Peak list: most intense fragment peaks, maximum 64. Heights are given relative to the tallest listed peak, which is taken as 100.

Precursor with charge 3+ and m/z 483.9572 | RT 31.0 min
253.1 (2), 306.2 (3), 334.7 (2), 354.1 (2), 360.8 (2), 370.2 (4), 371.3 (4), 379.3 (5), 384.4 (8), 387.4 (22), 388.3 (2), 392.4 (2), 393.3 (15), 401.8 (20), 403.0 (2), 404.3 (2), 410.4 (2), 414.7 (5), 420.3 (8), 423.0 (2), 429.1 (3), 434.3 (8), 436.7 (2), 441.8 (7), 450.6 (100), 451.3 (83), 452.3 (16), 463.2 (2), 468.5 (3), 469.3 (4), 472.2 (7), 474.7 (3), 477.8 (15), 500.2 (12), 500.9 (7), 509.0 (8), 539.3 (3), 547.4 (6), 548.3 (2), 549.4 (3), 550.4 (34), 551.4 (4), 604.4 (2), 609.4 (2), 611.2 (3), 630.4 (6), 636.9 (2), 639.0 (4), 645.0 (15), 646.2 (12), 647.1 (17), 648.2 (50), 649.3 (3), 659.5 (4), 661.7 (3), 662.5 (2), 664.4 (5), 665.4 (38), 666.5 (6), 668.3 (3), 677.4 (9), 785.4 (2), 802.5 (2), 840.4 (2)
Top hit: [TMTpro]-EITHDVK[TMTpro]
ID confidence: 0.99
Monoisotopic mass: 1448.8484 Da; Intensity explained: 64%; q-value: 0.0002; Species: Homo sapiens; Observed mass: 1448.850 Da
Fragment matches:
384.4  b_4-18^2
393.3  b_4^2
401.8  y_4^2
434.3  b_1
450.6  b_5^2
451.3  y_1
477.8  p-18^3
509.0  y_6^2
547.4  b_2
548.3  b_2 isotope
550.4  y_2
551.4  y_2 isotope
630.4  b_3-18
648.2  b_3
649.3  b_3 isotope
665.4  y_3
666.5  y_3 isotope
785.4  b_4
802.5  y_4

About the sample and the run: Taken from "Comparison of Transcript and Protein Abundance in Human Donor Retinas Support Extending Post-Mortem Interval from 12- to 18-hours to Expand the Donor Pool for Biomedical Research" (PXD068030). The sample material stems from Homo sapiens. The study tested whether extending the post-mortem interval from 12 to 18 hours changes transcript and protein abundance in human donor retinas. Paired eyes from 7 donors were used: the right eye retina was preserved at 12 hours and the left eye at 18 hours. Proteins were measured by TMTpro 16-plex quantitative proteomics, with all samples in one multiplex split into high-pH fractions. Peptides were generated by digestion with trypsin. Fragmentation: CID; instrument: Orbitrap Eclipse. MS2 resolution: low (0.5 m/z tolerance).